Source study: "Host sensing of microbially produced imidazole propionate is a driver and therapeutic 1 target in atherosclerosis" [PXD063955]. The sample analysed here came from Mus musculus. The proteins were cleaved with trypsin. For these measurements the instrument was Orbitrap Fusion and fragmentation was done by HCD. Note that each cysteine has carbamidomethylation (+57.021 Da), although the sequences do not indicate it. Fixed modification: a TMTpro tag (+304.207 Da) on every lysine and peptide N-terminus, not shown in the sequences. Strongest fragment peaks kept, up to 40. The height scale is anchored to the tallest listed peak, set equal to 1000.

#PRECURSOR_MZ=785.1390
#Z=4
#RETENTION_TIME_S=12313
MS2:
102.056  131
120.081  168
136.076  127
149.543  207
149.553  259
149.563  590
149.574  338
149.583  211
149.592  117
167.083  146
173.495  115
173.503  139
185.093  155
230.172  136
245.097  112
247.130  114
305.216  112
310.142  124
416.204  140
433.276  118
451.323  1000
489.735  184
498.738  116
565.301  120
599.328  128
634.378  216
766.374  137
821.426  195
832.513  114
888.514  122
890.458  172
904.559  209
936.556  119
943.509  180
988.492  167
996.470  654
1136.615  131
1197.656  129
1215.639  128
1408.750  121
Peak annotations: 102.056 imm E, 305.216 tag ion, 451.323 y(1), 565.301 b(2), 766.374 b(5), 821.426 y(13)(2+), 988.492 y(6), 996.470 b(7), 1215.639 y(9)
Match: MEGGSTEIGAQMPSLEGGLSTSDM[+15.9949]K - 0.90
Modifications: oxidation on M24 | Monoisotopic mass: 3136.5223 Da | Error: +1.4 ppm | Cleavages seen: 7 of 24 | Protein match: AHNAK nucleoprotein (Ahnak, E9Q616) | Protein positions: 5028-5052